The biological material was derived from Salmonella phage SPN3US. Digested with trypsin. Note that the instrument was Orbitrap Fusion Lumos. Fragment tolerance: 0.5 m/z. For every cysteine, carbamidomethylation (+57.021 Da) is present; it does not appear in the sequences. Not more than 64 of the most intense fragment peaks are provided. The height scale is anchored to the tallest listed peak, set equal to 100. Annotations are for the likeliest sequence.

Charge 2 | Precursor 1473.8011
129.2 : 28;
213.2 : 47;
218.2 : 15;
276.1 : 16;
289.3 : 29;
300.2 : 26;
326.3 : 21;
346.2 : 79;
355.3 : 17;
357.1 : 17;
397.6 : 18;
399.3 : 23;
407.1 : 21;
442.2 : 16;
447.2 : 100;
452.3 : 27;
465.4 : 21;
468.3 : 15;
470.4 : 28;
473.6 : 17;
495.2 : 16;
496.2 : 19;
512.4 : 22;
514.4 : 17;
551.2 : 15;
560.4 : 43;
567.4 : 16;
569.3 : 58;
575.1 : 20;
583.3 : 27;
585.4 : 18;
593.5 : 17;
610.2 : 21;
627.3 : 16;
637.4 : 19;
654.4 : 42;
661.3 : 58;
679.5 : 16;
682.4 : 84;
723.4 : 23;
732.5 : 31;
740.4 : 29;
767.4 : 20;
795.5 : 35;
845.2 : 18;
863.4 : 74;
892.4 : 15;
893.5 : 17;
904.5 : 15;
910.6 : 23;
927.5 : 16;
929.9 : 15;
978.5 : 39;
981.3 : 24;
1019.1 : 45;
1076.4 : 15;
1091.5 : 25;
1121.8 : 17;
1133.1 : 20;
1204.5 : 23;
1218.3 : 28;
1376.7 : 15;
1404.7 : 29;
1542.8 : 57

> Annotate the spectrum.
218.2 (y2 +AK), 289.3 (y3 +A), 346.2 (y4 +G), 447.2 (y5 +T), 560.4 (y6 +L), 661.3 (y7 +T), 732.5 (y8 +A), 863.4 (y9 +M), 978.5 (y10 +D), 1091.5 (y11 +I), 723.4 (y14 2+ +QLI), 1542.8 (y15 +P), 904.5 (y17 2+ +QH), 1019.1 (y20 2+ +ASA), 1076.4 (y21 2+ +D), 1133.1 (y22 2+ +I), 1218.3 (y24 2+ +GL), 213.2 (b2 +LV), 326.3 (b3 +L), 512.4 (b5 +AD), 569.3 (b6 +G), 682.4 (b7 +L), 795.5 (b8 +I), 910.6 (b9 +D), 1404.7 (b14), 892.4 (b9-H2O), 654.4 (a7), 767.4 (a8), 1376.7 (a14)

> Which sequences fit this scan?
#1 LVLADGLIDASAQHPQLIIDMATLTGAAK: 99%

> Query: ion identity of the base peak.
What appears at m/z 447.2 is y5, namely the last 5 residues (TGAAK), charge 1+.

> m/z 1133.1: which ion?
Peak m/z 1133.1 -> y22 2+: the last 22 residues (IDASAQHPQLIIDMATLTGAAK), charge 2+.